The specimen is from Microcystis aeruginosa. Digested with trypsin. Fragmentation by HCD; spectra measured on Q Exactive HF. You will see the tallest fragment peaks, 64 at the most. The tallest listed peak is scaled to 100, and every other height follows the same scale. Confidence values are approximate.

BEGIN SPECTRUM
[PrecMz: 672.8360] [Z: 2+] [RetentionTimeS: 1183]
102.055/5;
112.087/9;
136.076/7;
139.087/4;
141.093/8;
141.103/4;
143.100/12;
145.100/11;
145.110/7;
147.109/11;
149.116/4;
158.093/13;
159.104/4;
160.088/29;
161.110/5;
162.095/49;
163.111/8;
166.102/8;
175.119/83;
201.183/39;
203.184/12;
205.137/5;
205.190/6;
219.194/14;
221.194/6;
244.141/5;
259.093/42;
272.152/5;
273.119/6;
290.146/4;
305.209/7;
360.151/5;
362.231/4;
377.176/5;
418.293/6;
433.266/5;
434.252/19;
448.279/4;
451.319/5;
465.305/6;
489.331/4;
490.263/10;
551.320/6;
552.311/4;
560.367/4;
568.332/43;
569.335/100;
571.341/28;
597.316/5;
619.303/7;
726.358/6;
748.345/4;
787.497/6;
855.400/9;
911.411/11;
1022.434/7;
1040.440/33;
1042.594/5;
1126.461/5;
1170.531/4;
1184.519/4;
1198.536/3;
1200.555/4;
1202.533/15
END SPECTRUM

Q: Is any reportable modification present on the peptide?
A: Yes, list an iTRAQ 8-plex tag on the N-terminus.

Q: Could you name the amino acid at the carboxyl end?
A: R, that is, arginine.

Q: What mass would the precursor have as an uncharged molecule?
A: Taking the proton mass 1.00728 off the m/z and then multiplying by 2 gives 1343.657 Da.

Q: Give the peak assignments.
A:
y1+ +R: 175.119
y2+ +D: 290.146
y3+ +S: 377.176
y4+ +L: 490.263
y5+ +E: 619.303
y6+ +E: 748.345
y7+ +Y: 911.411
b1+ +(+304.21)-E: 434.252
b2+ +Y: 597.316
b3+ +E: 726.358
b4+ +E: 855.400
b7+ +LSD: 1170.531
y1-NH3+: 158.093
y2-NH3+: 273.119
y3-NH3+: 360.151
imm E: 102.055
imm R-NH3: 112.087
imm Y: 136.076
tag ion: 305.209

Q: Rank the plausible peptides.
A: (+304.21)-EYEELSDR (strong, 90%)

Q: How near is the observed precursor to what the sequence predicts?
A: The error is +4.7 ppm, given a calculated m/z of 672.8329.